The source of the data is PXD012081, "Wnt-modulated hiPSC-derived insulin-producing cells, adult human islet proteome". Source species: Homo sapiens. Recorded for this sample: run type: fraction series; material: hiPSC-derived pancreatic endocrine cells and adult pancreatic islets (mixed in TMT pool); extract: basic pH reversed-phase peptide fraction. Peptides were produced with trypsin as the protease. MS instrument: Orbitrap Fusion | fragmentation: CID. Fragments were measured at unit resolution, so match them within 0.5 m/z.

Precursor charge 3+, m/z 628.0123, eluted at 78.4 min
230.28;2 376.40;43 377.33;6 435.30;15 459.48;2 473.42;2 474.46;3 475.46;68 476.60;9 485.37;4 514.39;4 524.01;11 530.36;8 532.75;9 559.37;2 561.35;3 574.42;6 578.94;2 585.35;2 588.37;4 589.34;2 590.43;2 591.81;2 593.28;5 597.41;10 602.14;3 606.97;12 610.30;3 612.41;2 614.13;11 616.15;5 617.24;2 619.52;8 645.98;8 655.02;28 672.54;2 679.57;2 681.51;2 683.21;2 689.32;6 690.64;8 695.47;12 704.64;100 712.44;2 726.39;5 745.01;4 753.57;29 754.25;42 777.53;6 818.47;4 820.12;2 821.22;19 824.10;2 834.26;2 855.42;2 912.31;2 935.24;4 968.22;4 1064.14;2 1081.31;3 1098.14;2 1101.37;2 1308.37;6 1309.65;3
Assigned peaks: 704.64: b11(2+), 475.46: y2, 376.40: y1, 754.25: b12(2+), 655.02: b10(2+), 695.47: b11-H2O(2+), 524.01: b8-H2O(2+), 614.13: b4, 597.41: b9(2+), 532.75: b8(2+), 476.60: y2 13C, 645.98: b10-H2O(2+), 777.53: b5, 689.32: y4, 574.42: y3, 377.33: y1 13C, 588.37: b9-H2O(2+), 485.37: b3, 745.01: b12-H2O(2+), 818.47: y5, 474.46: y6(2+)
Shortlist:
* (+229.16)-AAIEYGTEEDVVK(+229.16) (confidence 0.99)
Chemical formula: C78[13C]8H138N16[15N]2O28; Matched intensity: 67%; Bonds covered: 9 of 12; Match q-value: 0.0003; Source protein: Neurobeachin (NBEA, Q8NFP9); Residues: 2097-2109; Species: Homo sapiens; Observed mass: 1881.015 Da; Stretches of unproven order: A1-I3, G6-T7